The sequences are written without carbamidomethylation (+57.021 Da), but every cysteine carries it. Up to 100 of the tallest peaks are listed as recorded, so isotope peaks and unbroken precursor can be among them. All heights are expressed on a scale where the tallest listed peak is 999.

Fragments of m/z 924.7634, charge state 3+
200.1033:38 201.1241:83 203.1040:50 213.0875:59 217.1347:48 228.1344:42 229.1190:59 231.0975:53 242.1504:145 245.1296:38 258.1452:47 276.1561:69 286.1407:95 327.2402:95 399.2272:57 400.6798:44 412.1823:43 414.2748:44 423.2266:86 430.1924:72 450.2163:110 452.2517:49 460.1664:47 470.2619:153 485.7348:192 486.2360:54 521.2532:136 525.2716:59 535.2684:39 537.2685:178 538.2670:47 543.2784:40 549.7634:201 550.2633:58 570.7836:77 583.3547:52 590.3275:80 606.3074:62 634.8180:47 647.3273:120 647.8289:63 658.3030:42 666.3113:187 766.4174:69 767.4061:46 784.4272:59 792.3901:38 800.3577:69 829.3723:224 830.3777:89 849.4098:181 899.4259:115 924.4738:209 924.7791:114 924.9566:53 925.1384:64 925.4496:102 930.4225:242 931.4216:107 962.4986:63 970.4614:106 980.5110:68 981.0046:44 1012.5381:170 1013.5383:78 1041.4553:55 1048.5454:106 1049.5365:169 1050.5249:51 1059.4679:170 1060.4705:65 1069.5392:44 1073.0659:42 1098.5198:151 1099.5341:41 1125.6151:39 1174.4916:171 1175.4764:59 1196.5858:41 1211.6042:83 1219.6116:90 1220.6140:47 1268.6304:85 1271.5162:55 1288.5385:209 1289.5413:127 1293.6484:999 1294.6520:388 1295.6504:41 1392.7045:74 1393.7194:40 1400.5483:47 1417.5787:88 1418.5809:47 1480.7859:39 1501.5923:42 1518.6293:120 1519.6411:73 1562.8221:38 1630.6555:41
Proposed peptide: ALGIDINSIDLETENDETYENFEK
Estimated confidence: secure
PTMs: none; Chemical formula: C119H182N28O48; Calculated mass: 2771.2661 Da; Mass error: +0.8 ppm; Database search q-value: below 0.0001; Neutral mass: 2771.268 Da; Order taken from the database: A1-G3, I4-D5, I6-S8, I9-D10, E23-K24
Fragment ions: [(242.1504, "b(3)"), (258.1452, "y(2)-18"), (276.1561, "y(2)"), (286.1407, "int. GID"), (399.2272, "int. LGID"), (423.2266, "y(3)"), (430.1924, "int. DINS"), (452.2517, "b(5)-18"), (460.1664, "int. TEND"), (470.2619, "b(5)"), (537.2685, "y(4)"), (538.2670, "y(4) 13C"), (666.3113, "y(5)"), (766.4174, "b(8)-18"), (784.4272, "b(8)"), (829.3723, "y(6)"), (830.3777, "y(6) 13C"), (930.4225, "y(7)"), (931.4216, "y(7) 13C"), (1012.5381, "b(10)"), (1013.5383, "b(10) 13C"), (1041.4553, "y(8)-18"), (1059.4679, "y(8)"), (1060.4705, "y(8) 13C"), (1125.6151, "b(11)"), (1174.4916, "y(9)"), (1271.5162, "y(10)-17"), (1288.5385, "y(10)"), (1289.5413, "y(10) 13C"), (1400.5483, "y(11)-17"), (1417.5787, "y(11)"), (1418.5809, "y(11) 13C"), (1501.5923, "y(12)-17"), (1518.6293, "y(12)"), (1519.6411, "y(12) 13C"), (1630.6555, "y(13)-17")]

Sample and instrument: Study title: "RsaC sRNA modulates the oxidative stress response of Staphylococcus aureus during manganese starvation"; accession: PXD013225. Organism of origin: Staphylococcus aureus. The study examines how the atypical small RNA RsaC of Staphylococcus aureus controls the oxidative stress response, manganese import and nutritional immunity. Label-free proteomics compared cytoplasmic proteins of tested strains grown for 6 h in BHI or in manganese-depleted (chelex-treated) BHI with or without added MnCl2. Recorded for this sample: material: cytoplasmic proteins; method: label-free nanoLC-MS/MS. Peptides were generated by digestion with trypsin.